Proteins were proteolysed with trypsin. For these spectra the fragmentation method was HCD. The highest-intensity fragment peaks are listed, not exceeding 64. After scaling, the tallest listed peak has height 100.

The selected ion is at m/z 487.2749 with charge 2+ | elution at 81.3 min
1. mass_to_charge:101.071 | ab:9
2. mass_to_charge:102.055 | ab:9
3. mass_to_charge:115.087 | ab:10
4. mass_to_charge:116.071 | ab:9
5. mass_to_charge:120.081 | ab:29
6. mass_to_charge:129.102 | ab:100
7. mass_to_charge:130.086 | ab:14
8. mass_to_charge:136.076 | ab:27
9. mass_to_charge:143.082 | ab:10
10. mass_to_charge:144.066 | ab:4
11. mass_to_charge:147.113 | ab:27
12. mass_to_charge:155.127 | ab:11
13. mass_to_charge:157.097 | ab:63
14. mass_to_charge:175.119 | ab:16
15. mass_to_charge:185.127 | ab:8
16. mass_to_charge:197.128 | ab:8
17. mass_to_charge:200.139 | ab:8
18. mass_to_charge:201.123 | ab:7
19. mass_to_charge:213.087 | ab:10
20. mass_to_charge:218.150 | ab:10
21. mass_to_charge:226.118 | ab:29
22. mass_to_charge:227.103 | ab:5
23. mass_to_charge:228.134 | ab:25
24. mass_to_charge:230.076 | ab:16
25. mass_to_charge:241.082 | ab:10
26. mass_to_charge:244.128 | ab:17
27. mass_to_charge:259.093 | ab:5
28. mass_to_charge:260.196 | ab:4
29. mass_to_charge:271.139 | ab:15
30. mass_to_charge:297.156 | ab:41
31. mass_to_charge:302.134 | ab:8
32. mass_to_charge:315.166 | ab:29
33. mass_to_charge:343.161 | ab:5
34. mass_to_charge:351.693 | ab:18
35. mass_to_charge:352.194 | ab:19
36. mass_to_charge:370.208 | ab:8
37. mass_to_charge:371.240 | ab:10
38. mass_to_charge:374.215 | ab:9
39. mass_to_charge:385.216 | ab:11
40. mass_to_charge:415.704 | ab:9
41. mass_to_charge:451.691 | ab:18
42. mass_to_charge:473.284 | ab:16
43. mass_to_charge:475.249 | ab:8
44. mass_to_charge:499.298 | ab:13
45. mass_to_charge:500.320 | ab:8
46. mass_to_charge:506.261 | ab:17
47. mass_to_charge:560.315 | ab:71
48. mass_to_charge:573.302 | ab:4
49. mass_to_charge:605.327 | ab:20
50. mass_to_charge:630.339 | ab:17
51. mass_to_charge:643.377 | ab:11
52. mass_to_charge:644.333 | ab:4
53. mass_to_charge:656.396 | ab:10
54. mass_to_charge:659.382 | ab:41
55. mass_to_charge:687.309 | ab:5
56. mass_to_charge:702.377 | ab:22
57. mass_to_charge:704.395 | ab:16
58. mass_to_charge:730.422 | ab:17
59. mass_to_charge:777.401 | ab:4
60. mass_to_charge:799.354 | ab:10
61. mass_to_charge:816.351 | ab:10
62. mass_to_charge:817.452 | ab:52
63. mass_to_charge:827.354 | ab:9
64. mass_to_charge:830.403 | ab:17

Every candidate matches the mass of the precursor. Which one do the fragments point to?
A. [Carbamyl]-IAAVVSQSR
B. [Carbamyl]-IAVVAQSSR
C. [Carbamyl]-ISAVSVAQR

C, [Carbamyl]-ISAVSVAQR. Matches among the b and y ions: 4 for A, 4 for B and 10 for C.

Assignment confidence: 99%
Peak identities: 129.102: a1, 560.315: y5, 157.097: b1, 817.452: y8, 659.382: y6, 297.156: b3-H2O, 226.118: b2-H2O, 315.166: b3, 730.422: y7, 244.128: b2, 473.284: y4, 175.119: y1, 374.215: y3, 101.071: Imm-Q